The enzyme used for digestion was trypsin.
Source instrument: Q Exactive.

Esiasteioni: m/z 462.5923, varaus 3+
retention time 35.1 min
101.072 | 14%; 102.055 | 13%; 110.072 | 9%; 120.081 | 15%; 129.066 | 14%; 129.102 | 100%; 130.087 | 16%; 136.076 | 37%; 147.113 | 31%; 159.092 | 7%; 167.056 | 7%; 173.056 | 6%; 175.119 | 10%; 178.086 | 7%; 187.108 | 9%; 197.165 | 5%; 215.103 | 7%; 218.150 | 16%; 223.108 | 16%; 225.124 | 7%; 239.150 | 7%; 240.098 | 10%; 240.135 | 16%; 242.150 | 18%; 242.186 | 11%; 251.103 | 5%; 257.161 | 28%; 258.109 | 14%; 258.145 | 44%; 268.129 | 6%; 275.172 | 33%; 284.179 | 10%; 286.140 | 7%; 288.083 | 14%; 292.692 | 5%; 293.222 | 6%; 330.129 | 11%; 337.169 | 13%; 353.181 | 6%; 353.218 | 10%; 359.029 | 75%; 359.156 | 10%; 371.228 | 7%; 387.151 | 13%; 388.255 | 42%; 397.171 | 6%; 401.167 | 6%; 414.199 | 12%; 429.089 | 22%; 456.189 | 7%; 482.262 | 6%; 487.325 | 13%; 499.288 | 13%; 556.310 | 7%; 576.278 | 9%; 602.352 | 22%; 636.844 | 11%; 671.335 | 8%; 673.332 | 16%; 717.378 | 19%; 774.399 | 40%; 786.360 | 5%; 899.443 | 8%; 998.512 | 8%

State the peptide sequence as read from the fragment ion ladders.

The precursor has m/z 462.5923 and charge 3+, which gives a neutral mass of 1384.755 Da.

y series, read from the C-terminus, starting from water plus a proton (19.018):
y1 147.113: +128.095 = K
y2 275.172: +128.059 = Q
y3 388.255: +113.083 = L/I
y4 487.325: +99.070 = V
y5 602.352: +115.027 = D
y6 717.378: +115.026 = D
y7 774.399: +57.021 = G
End of the y ladder to MH+: 611.36 = an unassigned stretch

b ions in order from the N-terminus, measured from a proton (1.007):
b2 242.186: +241.179 = a mass that would fit K + L/I
b3 371.228: +129.042 = E
b4 499.288: +128.060 = Q
b? 899.443: +400.155 = an unassigned stretch
b? 998.512: +99.069 = V
MH+ - H2O - last b ion: 369.24 = an unassigned stretch

b 499.288 plus y 774.399 differs from the neutral mass plus two protons by 113.08 = L/I

Result: (241.179 Da)EQLGDDVLQK, incomplete where a mass is shown. L = Leu or Ile.

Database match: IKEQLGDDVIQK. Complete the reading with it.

IK accounts for the 241.179 gap (calc. 241.179).
The whole peptide comes to 1384.756 Da, against 1384.755 measured.

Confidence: confident
Annotation:
m/z 147.113: y1+ +K
m/z 275.172: y2+ +Q
m/z 388.255: y3+ +I
m/z 487.325: y4+ +V
m/z 602.352: y5+ +D
m/z 717.378: y6+ +D
m/z 774.399: y7+ +G
m/z 636.844: y11++
m/z 242.186: b2+ +IK
m/z 371.228: b3+ +E
m/z 499.288: b4+ +Q
m/z 899.443: b8+
m/z 998.512: b9+ +V
m/z 556.310: b10++ +I
m/z 129.102: y1-H2O+
m/z 130.087: y1-NH3+
m/z 257.161: y2-H2O+
m/z 258.145: y2-NH3+
m/z 353.218: b3-H2O+
m/z 482.262: b4-NH3+
m/z 286.140: internal-LGD
m/z 288.083: internal-GDD
m/z 330.129: internal-DDV
m/z 387.151: internal-GDDV
m/z 401.167: internal-LGDD
m/z 414.199: internal-QLGD
m/z 101.072: imm. Q
m/z 102.055: imm. E